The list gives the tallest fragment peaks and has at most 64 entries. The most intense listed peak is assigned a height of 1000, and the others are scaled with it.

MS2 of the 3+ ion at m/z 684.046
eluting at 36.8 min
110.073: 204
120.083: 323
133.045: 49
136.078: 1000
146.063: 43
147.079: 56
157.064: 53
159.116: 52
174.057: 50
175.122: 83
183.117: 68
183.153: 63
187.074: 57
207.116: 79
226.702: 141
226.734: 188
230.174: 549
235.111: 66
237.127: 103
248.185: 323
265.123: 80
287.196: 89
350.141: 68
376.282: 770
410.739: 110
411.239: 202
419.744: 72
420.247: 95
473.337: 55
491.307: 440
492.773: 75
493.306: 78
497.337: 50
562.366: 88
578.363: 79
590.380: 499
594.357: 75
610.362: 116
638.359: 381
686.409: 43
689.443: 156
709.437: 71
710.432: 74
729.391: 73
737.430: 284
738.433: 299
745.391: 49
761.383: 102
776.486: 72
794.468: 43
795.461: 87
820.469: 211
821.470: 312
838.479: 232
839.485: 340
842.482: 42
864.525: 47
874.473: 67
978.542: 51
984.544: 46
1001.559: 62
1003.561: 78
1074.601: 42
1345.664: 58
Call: [TMT6plex]-GFGFVTYADSSVVDK[TMT6plex]
ID confidence: 99%
Modifications: a TMT 6/10/11-plex tag on the N-terminus and a TMT 6/10/11-plex tag on K15
Elemental formula: C89[13C]8H146N18[15N]2O28
Share of listed intensity explained: 57%
Bonds covered: 10 of 14
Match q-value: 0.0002
Order taken from the database: F2-F4, Y7-A8, D9-S10
Labelled peaks:
  120.083 imm. F
  136.078 imm. Y
  187.074 internal AD
  207.116 internal YA-28
  230.174 intact tag
  235.111 internal YA
  237.127 internal TY-28
  265.123 internal TY
  287.196 b1
  350.141 internal YAD
  376.282 y1
  491.307 y2
  590.380 y3
  610.362 a4
  638.359 b4
  689.443 y4
  709.437 a5
  737.430 b5
  776.486 y5
  820.469 b6-18
  838.479 b6
  978.542 y7

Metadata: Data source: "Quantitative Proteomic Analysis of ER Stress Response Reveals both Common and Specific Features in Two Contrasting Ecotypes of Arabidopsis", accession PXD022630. Sample organism: Arabidopsis thaliana. Proteins were cut into peptides with trypsin. Instrument: Q Exactive, HCD.